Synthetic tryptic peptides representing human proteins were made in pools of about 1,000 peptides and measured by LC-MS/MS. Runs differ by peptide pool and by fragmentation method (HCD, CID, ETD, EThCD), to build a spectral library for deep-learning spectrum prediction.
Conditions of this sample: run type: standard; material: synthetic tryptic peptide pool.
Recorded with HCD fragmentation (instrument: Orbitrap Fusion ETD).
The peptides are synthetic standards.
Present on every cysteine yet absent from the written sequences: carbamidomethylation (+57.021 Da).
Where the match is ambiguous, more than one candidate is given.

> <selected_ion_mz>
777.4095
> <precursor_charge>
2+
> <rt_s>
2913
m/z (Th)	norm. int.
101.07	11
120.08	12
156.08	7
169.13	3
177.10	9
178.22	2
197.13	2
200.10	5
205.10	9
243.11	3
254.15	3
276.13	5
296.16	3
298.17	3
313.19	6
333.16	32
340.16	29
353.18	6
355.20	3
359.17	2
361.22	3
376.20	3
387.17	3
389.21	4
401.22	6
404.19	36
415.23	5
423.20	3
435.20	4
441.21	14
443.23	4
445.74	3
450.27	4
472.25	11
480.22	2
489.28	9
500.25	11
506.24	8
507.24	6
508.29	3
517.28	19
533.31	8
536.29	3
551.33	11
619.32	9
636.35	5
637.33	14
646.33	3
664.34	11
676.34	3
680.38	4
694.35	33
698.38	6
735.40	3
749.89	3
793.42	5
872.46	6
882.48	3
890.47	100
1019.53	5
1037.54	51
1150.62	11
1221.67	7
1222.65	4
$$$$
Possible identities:
- GFQALFPVGPVTPSH (prob. 99%)
Elemental formula: C74H108N18O19
Monoisotopic mass: 1552.8038 Da
Explained intensity: 83%
Bond coverage: 12 of 14
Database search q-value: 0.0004
Residues the ladder does not order: G1-F2, P10-V11
Fragment matches: y1 at 156.08 | y2 at 243.11 | y3 at 340.16 | y4 at 441.21 | y6 at 637.33 | y7 at 694.35 | y8 at 793.42 | y9 at 890.47 | y9++ at 445.74 | y10 at 1037.54 | y11 at 1150.62 | y12 at 1221.67 | b2 at 205.10 | b3 at 333.16 | b4 at 404.19 | b5 at 517.28 | b6 at 664.34 | y4-H2O at 423.20 | y6-H2O at 619.32 | y7-H2O at 676.34 | y9-H2O at 872.46 | y10-H2O at 1019.53 | b4-NH3 at 387.17 | b5-NH3 at 500.25 | a2 at 177.10 | a4 at 376.20 | a5 at 489.28 | a6 at 636.35 | int PV-CO at 169.13 | int PV at 197.13 | int QA at 200.10 | int PVG at 254.15 | int FQ at 276.13 | int PVT at 298.17 | int QAL at 313.19 | int GPVT at 355.20 | int FPVG at 401.22 | int PVGPV at 450.27 | imm Q at 101.07 | imm F at 120.08 | y12 M+1 at 1222.65